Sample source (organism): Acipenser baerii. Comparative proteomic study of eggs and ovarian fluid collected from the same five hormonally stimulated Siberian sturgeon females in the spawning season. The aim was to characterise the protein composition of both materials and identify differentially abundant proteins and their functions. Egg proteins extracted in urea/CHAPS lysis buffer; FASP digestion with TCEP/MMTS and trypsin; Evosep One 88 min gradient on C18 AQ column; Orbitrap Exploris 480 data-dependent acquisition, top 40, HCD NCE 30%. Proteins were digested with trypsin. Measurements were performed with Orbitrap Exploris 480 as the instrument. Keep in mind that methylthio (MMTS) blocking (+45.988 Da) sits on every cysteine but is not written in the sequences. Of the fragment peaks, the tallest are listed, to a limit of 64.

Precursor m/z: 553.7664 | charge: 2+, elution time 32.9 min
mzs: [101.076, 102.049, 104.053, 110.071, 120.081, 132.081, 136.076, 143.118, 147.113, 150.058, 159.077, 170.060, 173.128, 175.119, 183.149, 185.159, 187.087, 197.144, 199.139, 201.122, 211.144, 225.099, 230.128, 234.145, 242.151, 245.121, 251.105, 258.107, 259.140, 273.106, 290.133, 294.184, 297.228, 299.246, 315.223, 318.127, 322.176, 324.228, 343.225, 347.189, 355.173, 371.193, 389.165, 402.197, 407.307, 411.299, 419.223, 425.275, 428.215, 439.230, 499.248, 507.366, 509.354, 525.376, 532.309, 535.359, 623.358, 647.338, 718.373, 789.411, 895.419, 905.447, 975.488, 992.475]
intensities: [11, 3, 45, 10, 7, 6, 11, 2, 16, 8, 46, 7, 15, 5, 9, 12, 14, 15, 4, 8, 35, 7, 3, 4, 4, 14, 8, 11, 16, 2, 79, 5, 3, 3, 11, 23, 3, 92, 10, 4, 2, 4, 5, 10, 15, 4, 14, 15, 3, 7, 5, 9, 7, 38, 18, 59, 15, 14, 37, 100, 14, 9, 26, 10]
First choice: MWAADIQGSK
Confidence: 0.99
Modified residues: none
Monoisotopic mass: 1105.5226 Da
Precursor error: -4.0 ppm
Share of listed intensity explained: 40%
Backbone bonds with an ion: 8 of 9
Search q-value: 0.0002
Observed mass: 1105.518 Da
Order not fixed by the main ion series: Q7-G8
Ions assigned: y8 789.411, a2 290.133, immonium M 104.053, y7 718.373, y9 975.488, b2 318.127, y5 532.309, y1 147.113, y4 419.223, y6 647.338, int AAD 258.107, y4-NH3 402.197, b3 389.165, int AADI 371.193, y2 234.145, int ADIQ 428.215